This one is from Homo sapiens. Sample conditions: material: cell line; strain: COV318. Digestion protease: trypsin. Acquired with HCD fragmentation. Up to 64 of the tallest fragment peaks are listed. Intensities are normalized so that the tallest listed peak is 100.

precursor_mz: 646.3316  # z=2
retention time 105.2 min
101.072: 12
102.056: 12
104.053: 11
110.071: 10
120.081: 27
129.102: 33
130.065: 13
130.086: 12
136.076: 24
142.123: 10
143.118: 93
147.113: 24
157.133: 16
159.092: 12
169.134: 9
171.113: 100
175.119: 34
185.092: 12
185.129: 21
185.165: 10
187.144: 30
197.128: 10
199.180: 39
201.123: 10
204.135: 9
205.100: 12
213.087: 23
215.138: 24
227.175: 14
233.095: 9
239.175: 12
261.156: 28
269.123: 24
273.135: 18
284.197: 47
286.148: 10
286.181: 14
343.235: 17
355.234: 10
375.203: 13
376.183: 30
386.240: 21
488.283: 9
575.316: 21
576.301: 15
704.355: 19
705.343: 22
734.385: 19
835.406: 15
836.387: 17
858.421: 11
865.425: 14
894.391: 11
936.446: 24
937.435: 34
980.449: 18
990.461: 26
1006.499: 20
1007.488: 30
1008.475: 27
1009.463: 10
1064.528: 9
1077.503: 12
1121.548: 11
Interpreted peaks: 171.113: b2 | 143.118: a2 | 284.197: b3 | 937.435: y9 | 129.102: y1-H2O | 376.183: y4 | 261.156: y3 | 1008.475: y10 | 990.461: y10-H2O | 147.113: y1 | 705.343: y7 | 836.387: y8 | 576.301: y6 | 130.086: y1-NH3 | 102.056: Imm-E | 104.053: Imm-M | 1121.548: y11 | 355.234: b4 | 204.135: y2
Call: AVLATMESLN[+0.9840]GGK (confidence 0.99)
Molecular formula: C54H94N14O20S | Calculated monoisotopic mass: 1290.6490 Da | Precursor error: -0.2 ppm | Intensity explained: 43% | Bond coverage: 10 of 12